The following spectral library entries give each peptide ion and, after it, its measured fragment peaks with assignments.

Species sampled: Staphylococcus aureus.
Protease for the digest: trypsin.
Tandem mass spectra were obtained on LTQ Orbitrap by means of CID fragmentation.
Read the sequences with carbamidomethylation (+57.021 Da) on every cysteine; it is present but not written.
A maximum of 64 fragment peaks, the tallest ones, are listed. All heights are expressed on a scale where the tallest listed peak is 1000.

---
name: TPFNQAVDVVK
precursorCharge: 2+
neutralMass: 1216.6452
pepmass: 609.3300
x: [1071.5453, 1054.5215, 1019.5531, 972.4779, 955.4550, 873.4102, 872.4832, 858.3716, 827.4206, 826.9255, 801.3496, 758.4414, 741.4221, 741.3563, 693.8039, 632.1350, 630.3827, 600.8199, 600.3237, 593.0025, 592.3135, 592.0838, 592.0211, 591.2603, 591.1674, 591.0991, 591.0455, 590.0737, 588.2790, 574.0725, 573.0900, 559.3475, 558.8065, 510.2804, 502.0507, 489.0292, 486.0720, 471.0729, 460.2763, 460.2184, 455.0979, 432.0074, 430.9997, 414.0541, 400.0355, 398.0763, 398.0201, 384.0049, 366.0478, 355.0708, 346.1772, 345.2512, 320.0597, 306.0442, 280.0110, 277.9951, 264.9872, 246.1808, 246.1490, 246.0797, 210.0255, 200.0354, 186.0197, 178.3227]
ab: [38, 25, 148, 44, 23, 106, 148, 31, 39, 25, 112, 97, 24, 22, 29, 26, 163, 153, 112, 24, 23, 140, 185, 30, 132, 196, 22, 59, 36, 37, 23, 73, 260, 128, 34, 191, 36, 38, 97, 30, 38, 306, 121, 31, 145, 1000, 140, 23, 221, 59, 26, 50, 24, 29, 34, 39, 32, 23, 24, 46, 77, 74, 94, 42]
ann: ["b10", "b10-NH3", "y9", "b9", "b9-NH3", "b8", "y8", null, null, null, null, "y7", "y7-NH3", "b7-NH3", null, null, "y6", "precursor-NH3^2+", "precursor-H2O^2+", null, null, null, null, null, null, null, null, null, "b5", null, null, "y5", "y10^2+", "y9^2+", null, null, null, null, "y4", "b4", null, null, null, null, null, null, null, null, null, null, "b3", "y3", null, null, null, null, null, "y2", null, null, null, null, null, null]
How sure: firm, 99%